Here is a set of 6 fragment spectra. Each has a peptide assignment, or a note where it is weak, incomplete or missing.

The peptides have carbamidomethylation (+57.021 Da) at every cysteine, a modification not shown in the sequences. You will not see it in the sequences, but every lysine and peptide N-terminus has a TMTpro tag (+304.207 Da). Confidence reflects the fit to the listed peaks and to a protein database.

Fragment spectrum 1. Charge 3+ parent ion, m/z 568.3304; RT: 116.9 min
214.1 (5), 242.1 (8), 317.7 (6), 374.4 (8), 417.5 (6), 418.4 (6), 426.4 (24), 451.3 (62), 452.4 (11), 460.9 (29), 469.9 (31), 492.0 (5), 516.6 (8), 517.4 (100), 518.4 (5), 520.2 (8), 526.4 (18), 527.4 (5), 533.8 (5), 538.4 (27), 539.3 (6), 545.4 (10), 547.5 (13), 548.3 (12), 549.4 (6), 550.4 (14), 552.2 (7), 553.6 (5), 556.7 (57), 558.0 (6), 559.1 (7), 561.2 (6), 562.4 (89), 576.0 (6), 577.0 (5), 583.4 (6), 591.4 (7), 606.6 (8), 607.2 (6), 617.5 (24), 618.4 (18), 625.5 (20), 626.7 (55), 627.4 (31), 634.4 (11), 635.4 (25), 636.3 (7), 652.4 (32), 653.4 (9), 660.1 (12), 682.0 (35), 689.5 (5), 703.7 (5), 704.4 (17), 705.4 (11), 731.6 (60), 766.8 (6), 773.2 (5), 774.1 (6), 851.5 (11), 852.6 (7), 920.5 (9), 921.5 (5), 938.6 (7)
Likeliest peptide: TGQIFSLNSK (90%)
Peak annotations:
214.1 5 unassigned
242.1 8 unassigned
317.7 6 unassigned
374.4 8 unassigned
417.5 6 unassigned
418.4 6 unassigned
426.4 24 b5 2+
451.3 62 y1
452.4 11 y1 iso1
460.9 29 b6-H2O 2+
469.9 31 b6 2+
492.0 5 unassigned
516.6 8 unassigned
517.4 100 b7-H2O 2+
518.4 5 unassigned
520.2 8 unassigned
526.4 18 b7 2+
527.4 5 unassigned
533.8 5 unassigned
538.4 27 y2
539.3 6 y2 iso1
545.4 10 unassigned
547.5 13 unassigned
548.3 12 unassigned
549.4 6 unassigned
550.4 14 unassigned
552.2 7 unassigned
553.6 5 unassigned
556.7 57 y7 2+
558.0 6 unassigned
559.1 7 unassigned
561.2 6 unassigned
562.4 89 p-H2O 3+
576.0 6 unassigned
577.0 5 unassigned
583.4 6 b8 2+
591.4 7 b3
606.6 8 unassigned
607.2 6 unassigned
617.5 24 unassigned
618.4 18 unassigned
625.5 20 unassigned
626.7 55 b9 2+
627.4 31 unassigned
634.4 11 y3-H2O
635.4 25 y3-NH3
636.3 7 y3-NH3 iso1
652.4 32 y3
653.4 9 y3 iso1
660.1 12 unassigned
682.0 35 unassigned
689.5 5 unassigned
703.7 5 unassigned
704.4 17 b4
705.4 11 unassigned
731.6 60 unassigned
766.8 6 unassigned
773.2 5 unassigned
774.1 6 unassigned
851.5 11 b5
852.6 7 unassigned
920.5 9 unassigned
921.5 5 unassigned
938.6 7 b6

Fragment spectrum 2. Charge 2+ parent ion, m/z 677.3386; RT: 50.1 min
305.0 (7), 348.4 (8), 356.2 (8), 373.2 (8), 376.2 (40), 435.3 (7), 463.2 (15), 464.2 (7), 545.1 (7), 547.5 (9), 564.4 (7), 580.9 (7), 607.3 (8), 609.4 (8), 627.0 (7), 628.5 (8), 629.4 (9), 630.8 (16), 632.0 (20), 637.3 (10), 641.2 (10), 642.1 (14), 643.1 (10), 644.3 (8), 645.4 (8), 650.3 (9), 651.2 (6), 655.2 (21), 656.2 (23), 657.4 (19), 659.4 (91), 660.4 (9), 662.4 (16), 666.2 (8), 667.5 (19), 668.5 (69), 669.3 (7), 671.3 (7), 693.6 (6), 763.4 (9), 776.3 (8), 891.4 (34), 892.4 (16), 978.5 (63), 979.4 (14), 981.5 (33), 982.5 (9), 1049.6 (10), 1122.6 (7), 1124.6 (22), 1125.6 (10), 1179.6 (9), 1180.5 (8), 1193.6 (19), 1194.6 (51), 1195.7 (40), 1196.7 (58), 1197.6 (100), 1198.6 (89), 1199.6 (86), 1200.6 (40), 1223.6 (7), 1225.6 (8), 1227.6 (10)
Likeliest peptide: ASPSCSSPTR (65%)
Peak annotations:
305.0 7 unassigned
348.4 8 a1
356.2 8 y3-NH3
373.2 8 y3
376.2 40 b1
435.3 7 a2
463.2 15 b2
464.2 7 unassigned
545.1 7 unassigned
547.5 9 y5
564.4 7 unassigned
580.9 7 unassigned
607.3 8 unassigned
609.4 8 unassigned
627.0 7 unassigned
628.5 8 unassigned
629.4 9 b4-H2O
630.8 16 unassigned
632.0 20 unassigned
637.3 10 unassigned
641.2 10 unassigned
642.1 14 unassigned
643.1 10 unassigned
644.3 8 unassigned
645.4 8 unassigned
650.3 9 unassigned
651.2 6 unassigned
655.2 21 unassigned
656.2 23 unassigned
657.4 19 unassigned
659.4 91 unassigned
660.4 9 unassigned
662.4 16 unassigned
666.2 8 unassigned
667.5 19 unassigned
668.5 69 p-H2O 2+
669.3 7 unassigned
671.3 7 unassigned
693.6 6 unassigned
763.4 9 unassigned
776.3 8 y7-H2O
891.4 34 y8
892.4 16 y8 iso1
978.5 63 y9
979.4 14 y9 iso1
981.5 33 b7
982.5 9 b7 iso1
1049.6 10 unassigned
1122.6 7 unassigned
1124.6 22 unassigned
1125.6 10 unassigned
1179.6 9 b9
1180.5 8 b9 iso1
1193.6 19 unassigned
1194.6 51 unassigned
1195.7 40 unassigned
1196.7 58 unassigned
1197.6 100 unassigned
1198.6 89 unassigned
1199.6 86 unassigned
1200.6 40 unassigned
1223.6 7 unassigned
1225.6 8 unassigned
1227.6 10 unassigned

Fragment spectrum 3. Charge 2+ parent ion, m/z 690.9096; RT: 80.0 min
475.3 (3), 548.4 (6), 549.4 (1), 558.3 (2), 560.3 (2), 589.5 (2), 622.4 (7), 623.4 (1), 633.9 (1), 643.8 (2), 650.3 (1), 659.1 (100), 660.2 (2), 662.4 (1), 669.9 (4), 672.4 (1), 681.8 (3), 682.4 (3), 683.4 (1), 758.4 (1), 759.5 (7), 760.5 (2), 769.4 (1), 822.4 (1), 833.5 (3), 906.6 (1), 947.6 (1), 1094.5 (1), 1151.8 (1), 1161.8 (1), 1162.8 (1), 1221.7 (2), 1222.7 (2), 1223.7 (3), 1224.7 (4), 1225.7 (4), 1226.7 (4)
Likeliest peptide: unknown

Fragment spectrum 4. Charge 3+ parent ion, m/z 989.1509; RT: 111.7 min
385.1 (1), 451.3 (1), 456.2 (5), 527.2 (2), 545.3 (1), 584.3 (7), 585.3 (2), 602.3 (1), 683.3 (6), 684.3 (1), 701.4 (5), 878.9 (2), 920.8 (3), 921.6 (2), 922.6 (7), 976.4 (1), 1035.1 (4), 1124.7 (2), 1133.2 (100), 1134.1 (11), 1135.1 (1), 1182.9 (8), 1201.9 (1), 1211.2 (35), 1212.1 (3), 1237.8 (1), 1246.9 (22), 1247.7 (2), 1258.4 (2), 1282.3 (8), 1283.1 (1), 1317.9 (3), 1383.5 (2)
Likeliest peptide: no peptide assigned

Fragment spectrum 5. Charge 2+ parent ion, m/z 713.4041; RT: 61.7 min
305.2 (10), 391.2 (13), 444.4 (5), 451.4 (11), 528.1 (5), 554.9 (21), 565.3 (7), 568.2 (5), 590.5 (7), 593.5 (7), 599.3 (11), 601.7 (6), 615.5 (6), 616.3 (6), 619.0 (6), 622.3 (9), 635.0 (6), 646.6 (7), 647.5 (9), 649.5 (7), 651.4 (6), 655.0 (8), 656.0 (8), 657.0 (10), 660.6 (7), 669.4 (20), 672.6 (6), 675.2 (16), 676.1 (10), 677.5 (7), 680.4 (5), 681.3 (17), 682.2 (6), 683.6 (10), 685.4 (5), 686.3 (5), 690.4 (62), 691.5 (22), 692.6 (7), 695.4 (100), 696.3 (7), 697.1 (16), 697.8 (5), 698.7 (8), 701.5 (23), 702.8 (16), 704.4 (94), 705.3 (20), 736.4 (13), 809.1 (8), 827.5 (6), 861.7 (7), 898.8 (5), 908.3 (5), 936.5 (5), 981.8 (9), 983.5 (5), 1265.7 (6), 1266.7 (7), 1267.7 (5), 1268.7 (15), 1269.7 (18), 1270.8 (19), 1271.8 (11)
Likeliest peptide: no confident match

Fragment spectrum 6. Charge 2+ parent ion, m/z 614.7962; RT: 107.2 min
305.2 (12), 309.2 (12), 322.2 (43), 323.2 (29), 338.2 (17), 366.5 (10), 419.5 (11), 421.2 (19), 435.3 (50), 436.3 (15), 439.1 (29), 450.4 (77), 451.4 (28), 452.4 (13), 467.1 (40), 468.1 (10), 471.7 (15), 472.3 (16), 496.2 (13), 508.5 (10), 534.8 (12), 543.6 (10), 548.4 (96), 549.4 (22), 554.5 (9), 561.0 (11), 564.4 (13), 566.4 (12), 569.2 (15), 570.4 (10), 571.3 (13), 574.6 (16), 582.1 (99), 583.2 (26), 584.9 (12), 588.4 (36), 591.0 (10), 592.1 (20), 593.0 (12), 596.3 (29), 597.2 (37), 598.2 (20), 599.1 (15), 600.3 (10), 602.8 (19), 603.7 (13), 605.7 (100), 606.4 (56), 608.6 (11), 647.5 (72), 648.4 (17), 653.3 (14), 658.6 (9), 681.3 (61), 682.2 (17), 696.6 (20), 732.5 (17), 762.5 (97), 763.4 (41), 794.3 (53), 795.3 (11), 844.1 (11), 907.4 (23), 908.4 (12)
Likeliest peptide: unknown

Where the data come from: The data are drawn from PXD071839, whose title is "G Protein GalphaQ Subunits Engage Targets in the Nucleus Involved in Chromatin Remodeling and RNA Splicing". organism=Homo sapiens. Digested with trypsin. These are CID spectra acquired on Orbitrap Fusion. Expect fragment mass errors of up to 0.5 m/z.